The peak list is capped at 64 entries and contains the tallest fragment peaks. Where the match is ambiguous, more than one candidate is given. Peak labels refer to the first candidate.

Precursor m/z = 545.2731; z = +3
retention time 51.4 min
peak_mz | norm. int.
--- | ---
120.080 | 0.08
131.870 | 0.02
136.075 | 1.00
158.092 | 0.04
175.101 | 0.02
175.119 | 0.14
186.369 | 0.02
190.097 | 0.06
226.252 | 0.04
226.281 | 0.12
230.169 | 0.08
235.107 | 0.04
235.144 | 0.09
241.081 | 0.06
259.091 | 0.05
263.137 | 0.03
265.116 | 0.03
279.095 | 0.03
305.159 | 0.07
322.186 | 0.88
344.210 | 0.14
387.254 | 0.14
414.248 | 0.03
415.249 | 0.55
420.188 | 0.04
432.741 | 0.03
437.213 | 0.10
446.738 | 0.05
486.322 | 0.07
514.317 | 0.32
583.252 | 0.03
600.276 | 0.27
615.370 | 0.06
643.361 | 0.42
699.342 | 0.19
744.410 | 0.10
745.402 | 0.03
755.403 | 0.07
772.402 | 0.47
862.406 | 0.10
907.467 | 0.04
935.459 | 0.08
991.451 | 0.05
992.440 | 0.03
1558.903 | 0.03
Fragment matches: imm F 120.080, imm Y 136.075, y_1-NH3+ 158.092, y_1+ 175.119, cleaved tag 230.169, int(YV-CO) 235.144, int(EE-H2O) 241.081, int(EE) 259.091, int(YV) 263.137, int(YD) 279.095, y_2-NH3+ 305.159, y_2+ 322.186, b_1+ 344.210, a_2+ 387.254, b_2+ 415.249, y_3-NH3+ 420.188, y_3+ 437.213, a_3+ 486.322, b_3+ 514.317, y_4-NH3+ 583.252, y_4+ 600.276, b_4+ 643.361, y_5+ 699.342, a_5+ 744.410, b_5+ 772.402, y_6+ 862.406, a_6+ 907.467, b_6+ 935.459, y_7+ 991.451
Best candidate: [+229.1629]-NAVEEYVYDFR
Conf.: high
Formula: C72[13C]4H109N16[15N]O23
Mass error: -0.7 ppm
Protein: Heat shock 70 kDa protein 4L (HSPA4L, O95757)
Location: 622-632
Taxon: Homo sapiens
Order taken from the database: none

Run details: organism=Homo sapiens. Conditions of this sample: strain: SaOS-2; material: osteosarcoma cells; tmt mix: MST4 overexpression and empty vector control, three replicates each. Protein digestion was performed with trypsin. Instrument = Orbitrap Fusion; fragmentation = HCD.